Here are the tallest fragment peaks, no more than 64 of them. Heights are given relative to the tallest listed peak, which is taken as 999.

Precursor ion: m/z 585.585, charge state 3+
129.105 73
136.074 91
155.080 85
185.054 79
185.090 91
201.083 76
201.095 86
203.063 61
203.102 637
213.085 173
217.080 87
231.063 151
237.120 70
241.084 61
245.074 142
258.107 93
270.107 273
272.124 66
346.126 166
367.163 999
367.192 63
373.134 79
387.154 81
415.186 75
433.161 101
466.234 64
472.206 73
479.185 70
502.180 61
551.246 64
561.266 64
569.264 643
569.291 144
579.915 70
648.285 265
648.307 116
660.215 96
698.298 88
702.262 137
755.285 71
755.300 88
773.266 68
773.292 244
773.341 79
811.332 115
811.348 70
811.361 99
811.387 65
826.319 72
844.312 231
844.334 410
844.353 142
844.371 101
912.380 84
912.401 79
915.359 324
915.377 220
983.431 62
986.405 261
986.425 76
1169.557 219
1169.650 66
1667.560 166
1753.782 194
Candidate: DEQEEAAAAAAEPGPDPS
Match confidence: firm
Modified residues: none | Calculated monoisotopic mass: 1753.7279 Da | Measured neutral mass: 1753.733 Da
Labelled peaks: 203.102 is y2 +PS | 415.186 is y4 +PD | 472.206 is y5 +G | 569.264 is y6 +P | 698.298 is y7 +E | 245.074 is b2 +DE | 373.134 is b3 +Q | 502.180 is b4 +E | 702.262 is b6 +EA | 773.292 is b7 +A | 844.334 is b8 +A | 915.377 is b9 +A | 986.405 is b10 +A | 185.090 is y2-H2O | 551.246 is y6-H2O | 755.285 is b7-H2O | 826.319 is b8-H2O | 217.080 is a2 | 579.915 is p-NH3+++ | 270.107 is internal GPD | 272.124 is internal EAA | 367.163 is internal PGPD | 387.154 is internal EQE

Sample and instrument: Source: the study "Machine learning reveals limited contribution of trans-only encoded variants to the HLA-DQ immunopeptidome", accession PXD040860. This one is from Homo sapiens. The experiment did not involve protease digestion of the sample. Instrument | TripleTOF 5600.